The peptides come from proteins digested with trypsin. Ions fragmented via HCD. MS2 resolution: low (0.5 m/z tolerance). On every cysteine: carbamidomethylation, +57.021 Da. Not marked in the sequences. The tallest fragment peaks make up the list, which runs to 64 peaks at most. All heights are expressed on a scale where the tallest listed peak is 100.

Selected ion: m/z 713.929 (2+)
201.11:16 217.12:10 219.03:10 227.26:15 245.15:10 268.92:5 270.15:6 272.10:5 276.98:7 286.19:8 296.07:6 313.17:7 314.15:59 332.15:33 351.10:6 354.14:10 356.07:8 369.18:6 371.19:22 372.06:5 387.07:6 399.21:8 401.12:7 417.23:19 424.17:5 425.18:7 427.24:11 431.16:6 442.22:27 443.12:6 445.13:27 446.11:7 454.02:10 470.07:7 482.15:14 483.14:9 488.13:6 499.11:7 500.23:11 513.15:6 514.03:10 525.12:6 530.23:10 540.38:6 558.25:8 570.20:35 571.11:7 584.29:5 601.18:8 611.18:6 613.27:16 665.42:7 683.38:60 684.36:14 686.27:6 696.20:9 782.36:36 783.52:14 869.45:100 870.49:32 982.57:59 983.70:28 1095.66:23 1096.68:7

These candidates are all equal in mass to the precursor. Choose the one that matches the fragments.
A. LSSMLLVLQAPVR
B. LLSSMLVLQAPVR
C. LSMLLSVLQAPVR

Best fit: C

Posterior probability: 0.99
Peak labels:
ion	m/z
y3	371.19
y4	442.22
y5	570.20
y6	683.38
y7	782.36
y8	869.45
y9	982.57
y10	1095.66
b2	201.11
b3	332.15
b4	445.13
b5	558.25
y3-NH3	354.14
y4-H2O	424.17
y4-NH3	425.18
y6-H2O	665.42
b3-H2O	314.15
b4-H2O	427.24
b5-H2O	540.38
a4	417.23
a5	530.23
y3+i	372.06
y4+i	443.12
b4+i	446.11
y5+i	571.11
y6+i	684.36
y7+i	783.52
y8+i	870.49
y9+i	983.70
y10+i	1096.68